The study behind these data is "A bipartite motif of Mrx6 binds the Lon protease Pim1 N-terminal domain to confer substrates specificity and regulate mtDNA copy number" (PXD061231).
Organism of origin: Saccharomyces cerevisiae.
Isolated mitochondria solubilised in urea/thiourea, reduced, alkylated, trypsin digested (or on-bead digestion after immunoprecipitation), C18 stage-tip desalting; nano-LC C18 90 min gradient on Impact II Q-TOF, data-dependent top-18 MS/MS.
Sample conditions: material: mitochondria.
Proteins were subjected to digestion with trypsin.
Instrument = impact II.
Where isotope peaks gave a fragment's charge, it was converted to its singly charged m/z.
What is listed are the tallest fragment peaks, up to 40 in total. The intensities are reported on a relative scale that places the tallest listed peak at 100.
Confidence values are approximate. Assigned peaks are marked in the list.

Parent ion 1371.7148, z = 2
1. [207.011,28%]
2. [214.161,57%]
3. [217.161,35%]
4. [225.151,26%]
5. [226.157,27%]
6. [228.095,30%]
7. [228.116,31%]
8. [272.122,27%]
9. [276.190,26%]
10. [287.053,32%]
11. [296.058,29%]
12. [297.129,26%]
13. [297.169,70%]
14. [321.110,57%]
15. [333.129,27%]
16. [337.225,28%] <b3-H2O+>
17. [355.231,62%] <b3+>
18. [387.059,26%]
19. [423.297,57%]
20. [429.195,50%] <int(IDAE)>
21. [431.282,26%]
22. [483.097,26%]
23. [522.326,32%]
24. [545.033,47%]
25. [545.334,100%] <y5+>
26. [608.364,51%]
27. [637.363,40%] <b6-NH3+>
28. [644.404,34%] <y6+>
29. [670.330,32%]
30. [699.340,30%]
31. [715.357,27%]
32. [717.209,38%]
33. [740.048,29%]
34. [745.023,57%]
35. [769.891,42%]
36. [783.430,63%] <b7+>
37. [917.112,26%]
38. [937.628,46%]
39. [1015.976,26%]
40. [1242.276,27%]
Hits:
  QIIIDAESALNEWTLDSAQVKPTLS (confidence 60%)
Neutral mass: 2741.415 Da